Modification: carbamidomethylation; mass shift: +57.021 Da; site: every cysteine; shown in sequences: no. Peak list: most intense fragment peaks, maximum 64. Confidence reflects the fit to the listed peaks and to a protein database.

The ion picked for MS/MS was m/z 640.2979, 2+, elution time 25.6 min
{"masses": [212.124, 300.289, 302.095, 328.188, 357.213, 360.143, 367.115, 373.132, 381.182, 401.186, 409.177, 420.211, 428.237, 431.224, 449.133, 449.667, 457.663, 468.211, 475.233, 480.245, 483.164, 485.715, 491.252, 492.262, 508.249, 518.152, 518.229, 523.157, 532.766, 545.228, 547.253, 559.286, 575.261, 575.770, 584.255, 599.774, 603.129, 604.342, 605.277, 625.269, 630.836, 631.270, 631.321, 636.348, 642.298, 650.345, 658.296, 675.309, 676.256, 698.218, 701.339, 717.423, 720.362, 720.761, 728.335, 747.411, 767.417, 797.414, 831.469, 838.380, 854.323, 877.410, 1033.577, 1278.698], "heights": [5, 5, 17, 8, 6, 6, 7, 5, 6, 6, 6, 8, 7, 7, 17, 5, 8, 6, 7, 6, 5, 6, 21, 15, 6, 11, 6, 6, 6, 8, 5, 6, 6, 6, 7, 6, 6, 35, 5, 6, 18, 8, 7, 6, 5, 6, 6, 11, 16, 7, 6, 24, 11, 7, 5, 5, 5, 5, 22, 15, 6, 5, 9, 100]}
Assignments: 302.10 = b3 | 449.13 = b4 | 491.25 = y5 | 604.34 = y6 | 676.26 = b6 | 717.42 = y7 | 831.47 = y8
Peptide call: DDAM[+15.9949]NLIASSAR
How sure: highly likely, 90%
Theoretical neutral mass: 1278.5874 Da
Error: -4.8 ppm
Intensity explained: 24%
Protein: Histidine phosphotransferase ChpT (chpT, A0A0H3CDR5)
Protein's organism: Caulobacter vibrioides

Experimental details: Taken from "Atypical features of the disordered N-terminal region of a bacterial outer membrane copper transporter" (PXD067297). The sample was sourced from Caulobacter vibrioides NA1000. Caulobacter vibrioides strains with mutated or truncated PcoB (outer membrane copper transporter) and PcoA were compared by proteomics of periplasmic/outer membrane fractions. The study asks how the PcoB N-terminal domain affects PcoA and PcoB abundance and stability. Sample conditions: strain: NA1000; medium: PYE. Peptides were produced with trypsin as the protease. Instrument used: timsTOF Pro.